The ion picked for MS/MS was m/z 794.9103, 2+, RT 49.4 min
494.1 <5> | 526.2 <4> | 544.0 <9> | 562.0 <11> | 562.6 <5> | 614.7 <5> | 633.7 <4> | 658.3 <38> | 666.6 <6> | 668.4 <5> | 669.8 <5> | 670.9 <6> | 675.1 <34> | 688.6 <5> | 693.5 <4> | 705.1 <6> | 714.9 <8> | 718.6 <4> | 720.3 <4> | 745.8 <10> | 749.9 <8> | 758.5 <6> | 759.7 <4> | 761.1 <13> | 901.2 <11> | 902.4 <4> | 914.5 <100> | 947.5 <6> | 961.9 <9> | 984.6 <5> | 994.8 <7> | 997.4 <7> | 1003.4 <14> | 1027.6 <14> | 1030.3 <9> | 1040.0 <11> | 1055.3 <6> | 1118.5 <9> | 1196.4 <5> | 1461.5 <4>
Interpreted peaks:
914.5 → y(8)+
675.1 → b(6)+
1027.6 → y(9)+
562.0 → b(5)+
901.2 → b(8)+
544.0 → b(5)-H2O+
688.6 → y(6)+
1196.4 → b(11)-H2O+
902.4 → b(8)+ 13C
Ranked matches:
1. (cam)-SC(cam)GSLLPELSLAER, very low

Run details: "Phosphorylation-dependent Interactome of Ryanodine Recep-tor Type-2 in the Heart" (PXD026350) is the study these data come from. Species: Mus musculus. The protein sample was treated with trypsin for digestion. Instrument: LTQ Orbitrap Discovery (fragmentation by CID). Fragment m/z values are accurate only to about 0.5.